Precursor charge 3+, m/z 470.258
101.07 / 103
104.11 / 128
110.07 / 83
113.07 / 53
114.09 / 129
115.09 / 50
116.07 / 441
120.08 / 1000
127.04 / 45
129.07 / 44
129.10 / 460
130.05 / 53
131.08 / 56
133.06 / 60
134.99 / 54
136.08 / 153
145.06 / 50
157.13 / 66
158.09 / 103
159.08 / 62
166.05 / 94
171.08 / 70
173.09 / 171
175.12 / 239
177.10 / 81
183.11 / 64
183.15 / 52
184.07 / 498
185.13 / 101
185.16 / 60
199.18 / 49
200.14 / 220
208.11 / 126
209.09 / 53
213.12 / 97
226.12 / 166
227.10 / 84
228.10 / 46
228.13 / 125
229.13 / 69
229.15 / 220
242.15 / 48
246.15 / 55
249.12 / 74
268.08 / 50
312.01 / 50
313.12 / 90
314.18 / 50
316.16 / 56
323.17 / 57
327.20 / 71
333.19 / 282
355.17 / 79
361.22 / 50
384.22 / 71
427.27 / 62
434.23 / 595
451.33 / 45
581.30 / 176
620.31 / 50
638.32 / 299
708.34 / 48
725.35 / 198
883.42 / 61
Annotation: {"Imm-F": 120.08, "int GT-CO": 131.08, "int SG": 145.06, "y1-NH3+": 158.09, "int GT": 159.08, "y1+": 175.12, "b2-NH3+": 183.11, "b2+": 200.14, "int NL": 228.13, "y2-NH3+": 229.13, "y2+": 246.15, "int FT": 249.12, "b3+": 314.18, "y3-NH3+": 316.16, "int NLV": 327.20, "y3+": 333.19, "int NLVG": 384.22, "b4+": 427.27, "y4+": 434.23, "y5+": 581.30, "y6-H2O+": 620.31, "y6+": 638.32, "y7+": 725.35, "y9+": 883.42}
Putative peptide: AKNLVGTSGFTSAR (0.99)
Chemical formula: C60H101N19O20; Share of listed intensity explained: 48%; From protein: Probable glucan endo-1,3-beta-glucosidase eglC (eglC, A2QH21); Protein's organism: Aspergillus niger

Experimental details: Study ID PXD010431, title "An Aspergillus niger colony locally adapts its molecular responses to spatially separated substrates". The sample is from Aspergillus niger. Experimental condition: extract: tryptic peptides. The peptides result from digestion with trypsin. Mass spectrometer used: Q Exactive.